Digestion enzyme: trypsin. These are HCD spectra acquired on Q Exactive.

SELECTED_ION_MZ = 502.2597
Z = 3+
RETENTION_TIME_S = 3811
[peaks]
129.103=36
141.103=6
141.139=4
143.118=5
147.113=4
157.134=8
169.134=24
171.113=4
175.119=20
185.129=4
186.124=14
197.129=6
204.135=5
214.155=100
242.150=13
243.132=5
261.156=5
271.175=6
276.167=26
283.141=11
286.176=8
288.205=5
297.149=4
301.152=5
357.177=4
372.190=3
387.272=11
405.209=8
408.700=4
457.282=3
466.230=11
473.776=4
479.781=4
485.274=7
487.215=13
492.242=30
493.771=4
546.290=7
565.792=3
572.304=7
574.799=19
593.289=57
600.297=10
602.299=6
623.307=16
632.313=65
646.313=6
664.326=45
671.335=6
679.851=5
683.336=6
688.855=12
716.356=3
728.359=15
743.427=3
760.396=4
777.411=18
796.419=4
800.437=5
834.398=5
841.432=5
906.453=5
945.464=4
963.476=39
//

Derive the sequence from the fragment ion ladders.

Given a precursor m/z of 502.2597 and a charge of 3+, the neutral mass equals 1503.757 Da.

For the y series, read from the C-terminus and start from water plus a proton (19.018):
y1 175.119: +156.101 = R
y2 276.167: +101.048 = T
y3 405.209: +129.042 = E
y4 492.242: +87.033 = S
y5 593.289: +101.047 = T
y6 664.326: +71.037 = A
y7 777.411: +113.085 = L/I
y8 906.453: +129.042 = E
y9 963.476: +57.023 = G
Step from the final y ion to the whole peptide (MH+): 541.29 = a stretch that the mass alone does not identify

The b ladder begins at 1.007 (a proton) and is read from the N-terminus:
b2 242.150: +241.143 = maybe L/I + Q; order not shown
b3 357.177: +115.027 = D
b ion 728.359: +371.182 = a stretch that the mass alone does not identify

From b 357.177, y 963.476 and the neutral mass: 185.12 = maybe G + K; order not shown

These steps get as far as {241.143}D{185.12}GELATSETR, leaving the gaps open. Each L may be isoleucine.

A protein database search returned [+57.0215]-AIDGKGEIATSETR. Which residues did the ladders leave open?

[+57.0215]-AI accounts for the 241.143 gap (calc. 241.143).
GK accounts for the 185.12 gap (calc. 185.116).
Peptide mass: 1503.753 Da (calculated).

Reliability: 85%
Peak identities:
a2 214.155
y12 2+ 632.313
y5 593.289
y6 664.326
y9 963.476
y4 492.242
y2 276.167
y1 175.119
y11 2+ 574.799
y7 777.411
y12-H2O 2+ 623.307
b7 728.359
int GK 186.124
b2 242.150
y13 2+ 688.855
int IAT 286.176
int IA-CO 157.134
y3 405.209
y10 2+ 546.290
y6-H2O 646.313
y8 906.453
int EI 243.132
int DGK 301.152
y13-H2O 2+ 679.851
y9-H2O 945.464
y5 2+ 297.149
b3 357.177
int IA 185.129
y11-H2O 2+ 565.792
int GKGE 372.190